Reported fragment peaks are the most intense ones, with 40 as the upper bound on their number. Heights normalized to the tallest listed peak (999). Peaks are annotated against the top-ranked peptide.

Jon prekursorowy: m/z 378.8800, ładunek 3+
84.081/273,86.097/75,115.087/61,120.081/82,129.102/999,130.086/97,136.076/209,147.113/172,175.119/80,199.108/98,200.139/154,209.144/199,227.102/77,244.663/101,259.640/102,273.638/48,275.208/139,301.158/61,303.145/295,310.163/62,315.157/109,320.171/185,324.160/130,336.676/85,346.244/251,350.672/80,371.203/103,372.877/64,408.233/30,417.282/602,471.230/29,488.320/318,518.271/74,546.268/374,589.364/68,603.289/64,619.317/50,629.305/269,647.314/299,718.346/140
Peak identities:
m/z 147.113: y1 +K
m/z 275.208: y2 +K
m/z 346.244: y3 +A
m/z 417.282: y4 +A
m/z 209.144: y4++
m/z 488.320: y5 +A
m/z 244.663: y5++
m/z 589.364: y6 +T
m/z 408.233: y8++ +PE
m/z 320.171: b2 +YR
m/z 546.268: b4 +PE
m/z 273.638: b4++
m/z 647.314: b5 +T
m/z 324.160: b5++
m/z 718.346: b6 +A
m/z 129.102: y1-H2O
m/z 130.086: y1-NH3
m/z 303.145: b2-NH3
m/z 629.305: b5-H2O
m/z 315.157: b5-H2O++
m/z 350.672: b6-H2O++
m/z 518.271: a4
m/z 619.317: a5
m/z 372.877: p-H2O+++
m/z 199.108: internal-PE-CO
m/z 200.139: internal-AK
m/z 227.102: internal-PE
m/z 84.081: imm K-NH3
m/z 136.076: imm Y
Matches:
#1 YRPETAAAKK, probability 0.99
PTMs: none
Calculated monoisotopic mass: 1133.6193 Da
Precursor mass error: -1.0 ppm
Matched intensity: 88%
Bond coverage: 7 of 9
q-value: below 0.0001
Organism: Nasonia vitripennis

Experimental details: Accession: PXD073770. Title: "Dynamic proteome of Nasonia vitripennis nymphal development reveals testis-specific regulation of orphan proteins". The sample derives from Nasonia vitripennis. Protease: trypsin. Data acquired on Q Exactive HF.